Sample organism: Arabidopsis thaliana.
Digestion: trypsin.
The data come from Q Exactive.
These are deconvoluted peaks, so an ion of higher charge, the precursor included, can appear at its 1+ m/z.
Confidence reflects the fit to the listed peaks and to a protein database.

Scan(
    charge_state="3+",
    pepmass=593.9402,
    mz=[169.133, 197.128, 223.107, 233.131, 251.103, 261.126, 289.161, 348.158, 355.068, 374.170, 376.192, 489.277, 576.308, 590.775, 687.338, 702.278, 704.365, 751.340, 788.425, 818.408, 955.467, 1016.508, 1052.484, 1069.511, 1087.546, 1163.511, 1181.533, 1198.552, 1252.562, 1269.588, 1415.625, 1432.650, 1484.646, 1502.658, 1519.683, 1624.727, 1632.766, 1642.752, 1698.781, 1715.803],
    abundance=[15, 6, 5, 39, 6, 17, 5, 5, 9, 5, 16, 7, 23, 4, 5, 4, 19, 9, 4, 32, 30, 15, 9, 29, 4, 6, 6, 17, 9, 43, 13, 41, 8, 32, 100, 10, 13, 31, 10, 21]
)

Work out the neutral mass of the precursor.
The m/z less the proton mass (1.00728), all multiplied by 3, is 1778.799 Da.

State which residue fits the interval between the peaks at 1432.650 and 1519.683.
gap=87.033; residue=serine (S); residue mass=87.032

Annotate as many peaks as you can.
289.161 [y3 +GGR], 376.192 [y4 +S], 489.277 [y5 +I], 576.308 [y6 +S], 704.365 [y7 +Q], 818.408 [y8 +N], 955.467 [y9 +H], 1069.511 [y10 +N], 1198.552 [y11 +E], 1269.588 [y12 +A], 1432.650 [y13 +Y], 1519.683 [y14 +S], 1632.766 [y15 +L], 261.126 [b2 +M[+15.9949]L], 348.158 [b3 +S], 687.338 [y7-NH3], 1052.484 [y10-NH3], 1181.533 [y11-NH3], 590.775 [y11-H2O 2+], 1252.562 [y12-NH3], 1415.625 [y13-NH3], 1502.658 [y14-NH3], 751.340 [y14-H2O 2+], 197.128 [b2-CH4SO], 233.131 [a2], 223.107 [int SY-CO], 251.103 [int SY]

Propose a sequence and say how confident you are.
M[+15.9949]LSYAENHNQSISGGR
Confidence in the match: almost certain

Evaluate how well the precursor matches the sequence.
The calculated m/z is 593.9408, so the error is -1.0 ppm.

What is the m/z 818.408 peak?
The peak at m/z 818.408 belongs to y8, i.e. the last 8 residues (NQSISGGR), charge 1+.

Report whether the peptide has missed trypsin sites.
Missed sites: 0.